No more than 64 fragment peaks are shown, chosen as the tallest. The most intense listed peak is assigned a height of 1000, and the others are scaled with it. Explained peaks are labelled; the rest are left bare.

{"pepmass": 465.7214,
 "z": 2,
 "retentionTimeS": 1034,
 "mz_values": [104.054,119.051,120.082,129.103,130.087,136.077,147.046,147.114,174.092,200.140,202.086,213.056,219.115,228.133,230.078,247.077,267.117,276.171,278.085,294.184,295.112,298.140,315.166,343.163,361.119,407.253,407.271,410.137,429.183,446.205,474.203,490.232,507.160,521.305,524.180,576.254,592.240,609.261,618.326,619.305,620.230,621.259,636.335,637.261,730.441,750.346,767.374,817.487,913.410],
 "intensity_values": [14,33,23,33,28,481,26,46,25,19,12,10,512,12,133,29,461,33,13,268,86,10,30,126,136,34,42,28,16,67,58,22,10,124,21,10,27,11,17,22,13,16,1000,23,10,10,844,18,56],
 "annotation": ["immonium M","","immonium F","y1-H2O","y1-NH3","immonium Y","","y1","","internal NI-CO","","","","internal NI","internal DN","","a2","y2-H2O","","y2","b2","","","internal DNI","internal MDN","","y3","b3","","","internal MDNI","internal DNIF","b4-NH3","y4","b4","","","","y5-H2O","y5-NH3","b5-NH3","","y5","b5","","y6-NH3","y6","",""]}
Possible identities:
1. YMDNIFK	99%
Theoretical neutral mass: 929.4317 Da
Share of listed intensity explained: 81%
Backbone bonds with an ion: 6 of 6
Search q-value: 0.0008
Neutral mass: 929.428 Da
Order not fixed by the main ion series: none

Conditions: Species: Penaeus vannamei. Hemolymph hemocyanin dodecamer and hexamer fractions were separated by size-exclusion HPLC, reduced with DTT, alkylated with iodoacetic acid, digested with trypsin and cleaned on Strata-X SPE. Nano C18 LC was run on a TripleTOF 5600 in positive data-dependent acquisition mode. Sample details: material: hemolymph. The protease used was trypsin. Data acquired on TripleTOF 5600.